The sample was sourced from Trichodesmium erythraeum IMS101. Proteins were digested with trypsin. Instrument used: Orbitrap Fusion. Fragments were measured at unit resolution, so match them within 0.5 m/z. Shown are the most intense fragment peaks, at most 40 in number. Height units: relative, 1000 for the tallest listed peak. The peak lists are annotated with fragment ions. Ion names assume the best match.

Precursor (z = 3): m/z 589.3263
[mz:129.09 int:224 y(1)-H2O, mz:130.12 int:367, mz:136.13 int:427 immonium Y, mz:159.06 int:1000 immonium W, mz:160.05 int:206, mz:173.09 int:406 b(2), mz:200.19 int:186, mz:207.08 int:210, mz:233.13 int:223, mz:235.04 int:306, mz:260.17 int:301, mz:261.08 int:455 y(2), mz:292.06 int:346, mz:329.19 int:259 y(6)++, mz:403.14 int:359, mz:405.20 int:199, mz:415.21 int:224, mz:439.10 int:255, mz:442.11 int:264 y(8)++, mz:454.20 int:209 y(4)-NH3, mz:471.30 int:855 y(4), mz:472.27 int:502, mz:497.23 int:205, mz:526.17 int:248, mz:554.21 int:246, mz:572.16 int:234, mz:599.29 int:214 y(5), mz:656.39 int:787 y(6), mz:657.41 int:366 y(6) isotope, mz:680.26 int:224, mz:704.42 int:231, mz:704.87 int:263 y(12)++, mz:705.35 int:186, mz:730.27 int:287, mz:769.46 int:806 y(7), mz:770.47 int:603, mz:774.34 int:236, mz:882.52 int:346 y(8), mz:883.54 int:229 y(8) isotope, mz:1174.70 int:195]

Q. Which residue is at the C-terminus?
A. Lysine [K].

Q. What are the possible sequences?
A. ATWSFYQILGKPINK, probability 0.99

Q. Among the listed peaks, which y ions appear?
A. y2, y4, y5, y6, y7, y8 and y12.

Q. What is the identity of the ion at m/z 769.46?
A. The ion y(7) accounts for m/z 769.46: the last 7 residues (LGKPINK), charge 1+.

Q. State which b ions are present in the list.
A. b2.

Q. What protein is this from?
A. Glycosyltransferase, MGT family (Tery_2111, Q113H7), residues 165 to 179.